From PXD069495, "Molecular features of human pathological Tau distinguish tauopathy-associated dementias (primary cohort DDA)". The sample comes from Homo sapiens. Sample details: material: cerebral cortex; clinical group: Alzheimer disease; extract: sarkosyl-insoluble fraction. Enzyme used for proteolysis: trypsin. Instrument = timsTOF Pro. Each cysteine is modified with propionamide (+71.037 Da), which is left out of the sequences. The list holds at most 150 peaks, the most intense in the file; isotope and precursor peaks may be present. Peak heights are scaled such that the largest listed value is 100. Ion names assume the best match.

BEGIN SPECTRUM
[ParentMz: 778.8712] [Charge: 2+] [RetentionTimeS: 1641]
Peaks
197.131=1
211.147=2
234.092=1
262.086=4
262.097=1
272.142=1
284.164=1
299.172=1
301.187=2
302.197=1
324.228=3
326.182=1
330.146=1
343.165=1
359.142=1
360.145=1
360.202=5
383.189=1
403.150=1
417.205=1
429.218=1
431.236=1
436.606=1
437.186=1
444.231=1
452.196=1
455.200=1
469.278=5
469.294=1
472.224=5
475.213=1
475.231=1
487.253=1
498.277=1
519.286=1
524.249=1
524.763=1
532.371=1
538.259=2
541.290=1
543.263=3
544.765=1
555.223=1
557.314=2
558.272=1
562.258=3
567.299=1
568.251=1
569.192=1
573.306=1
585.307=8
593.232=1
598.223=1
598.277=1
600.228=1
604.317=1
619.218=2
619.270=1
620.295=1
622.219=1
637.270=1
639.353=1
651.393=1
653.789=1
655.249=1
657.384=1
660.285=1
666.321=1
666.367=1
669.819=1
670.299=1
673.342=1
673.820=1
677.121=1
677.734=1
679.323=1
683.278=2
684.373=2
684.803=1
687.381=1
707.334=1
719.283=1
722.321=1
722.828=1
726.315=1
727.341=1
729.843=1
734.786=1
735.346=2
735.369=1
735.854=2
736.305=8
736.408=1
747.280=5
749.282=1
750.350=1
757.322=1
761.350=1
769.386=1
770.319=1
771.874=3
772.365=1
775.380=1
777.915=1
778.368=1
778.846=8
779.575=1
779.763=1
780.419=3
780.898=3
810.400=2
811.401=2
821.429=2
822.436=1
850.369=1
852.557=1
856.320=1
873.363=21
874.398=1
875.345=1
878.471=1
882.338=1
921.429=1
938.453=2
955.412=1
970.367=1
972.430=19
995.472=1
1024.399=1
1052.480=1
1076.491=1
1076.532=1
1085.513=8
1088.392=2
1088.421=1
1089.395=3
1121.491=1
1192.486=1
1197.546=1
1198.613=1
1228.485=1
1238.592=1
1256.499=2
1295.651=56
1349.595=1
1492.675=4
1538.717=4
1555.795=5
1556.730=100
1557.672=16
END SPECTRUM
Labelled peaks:
y4: 360.202
y5 +D: 475.231
y6 +S: 562.258
y7 +C: 736.305
y8 +H: 873.363
y8 2+: 437.186
y9 +V: 972.430
y10 +I: 1085.513
y10 2+: 543.263
y11 +I: 1198.613
y12 +P: 1295.651
y13 2+ +C: 735.346
b2 +SC: 262.086
b3 +P: 359.142
b4 +I: 472.224
b5 +I: 585.307
b6 +V: 684.373
b7 +H: 821.429
b8 +C: 995.472
b10 +SD: 1197.546
y7-NH3: 719.283
y9-NH3: 955.412
b5-H2O: 567.299
b6-H2O: 666.367
a2: 234.092
a4: 444.231
a5: 557.314
p: 1556.730
internal PII: 324.228
internal CPII: 498.277
y13 2+ M+1: 735.854
b7 M+1: 822.436
Top hit: SCPIIVHCSDGAGR - 0.99
Molecular formula: C63H105N21O21S2; Calculated monoisotopic mass: 1555.7235 Da; Bond coverage: 10 of 13; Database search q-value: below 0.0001; Neutral mass: 1555.728 Da